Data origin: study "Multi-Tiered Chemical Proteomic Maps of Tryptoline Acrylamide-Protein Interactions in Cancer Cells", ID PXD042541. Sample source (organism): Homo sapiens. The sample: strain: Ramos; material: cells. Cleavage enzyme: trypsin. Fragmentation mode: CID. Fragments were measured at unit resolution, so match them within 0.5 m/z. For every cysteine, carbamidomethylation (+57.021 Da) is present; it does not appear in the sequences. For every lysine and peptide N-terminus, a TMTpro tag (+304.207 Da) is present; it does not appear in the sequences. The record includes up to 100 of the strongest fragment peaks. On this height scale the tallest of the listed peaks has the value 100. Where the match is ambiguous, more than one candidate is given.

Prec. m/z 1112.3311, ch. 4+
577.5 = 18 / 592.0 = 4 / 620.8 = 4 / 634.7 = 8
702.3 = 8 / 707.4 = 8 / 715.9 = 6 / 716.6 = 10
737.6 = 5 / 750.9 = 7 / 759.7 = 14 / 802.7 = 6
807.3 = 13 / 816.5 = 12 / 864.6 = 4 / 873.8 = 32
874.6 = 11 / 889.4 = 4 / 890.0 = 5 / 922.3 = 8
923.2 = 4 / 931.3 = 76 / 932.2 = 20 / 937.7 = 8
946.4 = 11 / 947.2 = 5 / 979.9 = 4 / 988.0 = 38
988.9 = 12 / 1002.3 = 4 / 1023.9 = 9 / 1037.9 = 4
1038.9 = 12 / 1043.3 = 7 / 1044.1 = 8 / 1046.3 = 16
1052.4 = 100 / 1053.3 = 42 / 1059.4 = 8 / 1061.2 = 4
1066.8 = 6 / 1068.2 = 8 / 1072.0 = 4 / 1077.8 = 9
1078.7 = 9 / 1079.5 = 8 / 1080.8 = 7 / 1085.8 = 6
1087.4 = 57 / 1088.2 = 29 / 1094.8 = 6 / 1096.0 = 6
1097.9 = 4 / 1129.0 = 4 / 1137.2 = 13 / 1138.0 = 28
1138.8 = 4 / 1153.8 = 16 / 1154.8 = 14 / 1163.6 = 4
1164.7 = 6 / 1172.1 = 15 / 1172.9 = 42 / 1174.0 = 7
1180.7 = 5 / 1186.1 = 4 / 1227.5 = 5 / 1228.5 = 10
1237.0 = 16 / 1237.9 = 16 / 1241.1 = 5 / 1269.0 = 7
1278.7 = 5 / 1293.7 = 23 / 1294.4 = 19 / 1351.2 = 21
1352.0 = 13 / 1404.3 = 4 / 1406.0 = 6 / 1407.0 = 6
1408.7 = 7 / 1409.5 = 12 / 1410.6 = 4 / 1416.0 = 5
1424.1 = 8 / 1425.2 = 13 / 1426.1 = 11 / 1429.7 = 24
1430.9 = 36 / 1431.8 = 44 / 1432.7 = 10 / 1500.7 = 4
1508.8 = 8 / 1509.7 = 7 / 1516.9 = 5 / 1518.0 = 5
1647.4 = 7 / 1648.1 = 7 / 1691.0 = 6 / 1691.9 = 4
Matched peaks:
1052.4	b13^2
931.3	b11^2
1087.4	y17^2
1172.9	y19^2
988.0	b12^2
1430.9	b7
873.8	b10^2
1293.7	y21^2
1351.2	y22^2
577.5	y7^2
1153.8	y7
1237.0	y20^2
1154.8	y7 iso1
759.7	b8^2
1137.2	b15^2
1078.7	y17-H2O^2
1508.8	y25^2
937.7	b3 or y5
1408.7	y23^2
1647.4	b25^2
1278.7	b18^2
737.6	b1
1180.7	b5
ID: KISENSYSLDDLEIGPGQ(deam)LSSSTFDSEKNESR, probability 0.75; KISENSYSLDDLEIGPGQLSSSTFDSEKN(deam)ESR, probability 0.05; another sequence or form, probability 0.20
Positional isomers that this scan does not fully resolve.